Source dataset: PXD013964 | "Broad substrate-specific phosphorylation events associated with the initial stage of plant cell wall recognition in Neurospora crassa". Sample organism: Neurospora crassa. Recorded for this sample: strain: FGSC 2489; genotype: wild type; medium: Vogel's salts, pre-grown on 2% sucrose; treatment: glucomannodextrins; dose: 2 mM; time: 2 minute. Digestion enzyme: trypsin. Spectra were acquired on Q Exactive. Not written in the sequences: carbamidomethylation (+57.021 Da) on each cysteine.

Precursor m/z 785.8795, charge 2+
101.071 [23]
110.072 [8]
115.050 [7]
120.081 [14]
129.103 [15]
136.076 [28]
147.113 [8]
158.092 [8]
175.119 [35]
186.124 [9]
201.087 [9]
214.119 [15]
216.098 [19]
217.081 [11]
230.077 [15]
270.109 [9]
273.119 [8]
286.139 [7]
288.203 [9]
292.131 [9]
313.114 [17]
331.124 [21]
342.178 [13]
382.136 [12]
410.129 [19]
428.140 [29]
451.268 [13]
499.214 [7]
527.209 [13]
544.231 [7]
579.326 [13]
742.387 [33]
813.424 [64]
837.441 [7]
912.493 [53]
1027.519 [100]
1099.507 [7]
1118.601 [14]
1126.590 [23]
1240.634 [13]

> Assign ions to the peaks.
175.119 → y1+ +R
288.203 → y2+ +L
451.268 → y3+ +Y
579.326 → y4+ +Q
742.387 → y5+ +Y
813.424 → y6+ +A
912.493 → y7+ +V
1027.519 → y8+ +D
1126.590 → y9+ +V
1240.634 → y10+ +N
115.050 → b2+ +GG
230.077 → b3+ +D
331.124 → b4+ +T
544.231 → b6+ +NV
158.092 → y1-NH3+
313.114 → b4-H2O+
428.140 → b5-NH3+
527.209 → b6-NH3+
186.124 → internal-NV-CO
214.119 → internal-NV
216.098 → internal-TN
217.081 → internal-DT
286.139 → internal-DVA
292.131 → internal-YQ
101.071 → imm. Q
136.076 → imm. Y

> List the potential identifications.
GGDTNVDVAYQYLR (confidence 0.99)

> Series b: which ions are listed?
b2, b3, b4 and b6.

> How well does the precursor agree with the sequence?
The calculated m/z is 785.8784, so the error is +1.3 ppm.

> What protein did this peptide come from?
Tryptophan--tRNA ligase, cytoplasmic (trp-5, Q1K6W9), residues 350 to 363.